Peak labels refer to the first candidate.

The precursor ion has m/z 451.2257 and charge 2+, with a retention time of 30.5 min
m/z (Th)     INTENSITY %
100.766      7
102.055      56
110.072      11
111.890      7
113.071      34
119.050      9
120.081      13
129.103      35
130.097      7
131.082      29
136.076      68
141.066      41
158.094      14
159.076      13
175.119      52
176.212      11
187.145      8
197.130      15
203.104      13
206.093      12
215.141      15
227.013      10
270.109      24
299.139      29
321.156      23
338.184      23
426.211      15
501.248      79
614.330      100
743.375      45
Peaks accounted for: {"y1+ +R": 175.119, "y2+ +Y": 338.184, "y3+ +Y": 501.248, "y4+ +I": 614.330, "y5+ +E": 743.375, "b2+ +GT": 159.076, "y1-NH3+": 158.094, "y2-NH3+": 321.156, "b2-H2O+": 141.066, "b3-H2O+": 270.109, "a2+": 131.082, "Imm-E": 102.055, "Imm-Y": 136.076}
Suggested sequence: GTEIYYR (99%)
Theoretical neutral mass: 900.4341 Da | Error: +3.0 ppm | Matched intensity: 69% | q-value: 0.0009 | Precursor neutral mass: 900.437 Da | Residues the ladder does not order: G1-T2

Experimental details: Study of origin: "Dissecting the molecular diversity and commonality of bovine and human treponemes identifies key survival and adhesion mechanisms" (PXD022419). Experimental condition: material: cell pellet. The peptides come from proteins digested with trypsin. The mass spectrometer used for acquisition was Q Exactive.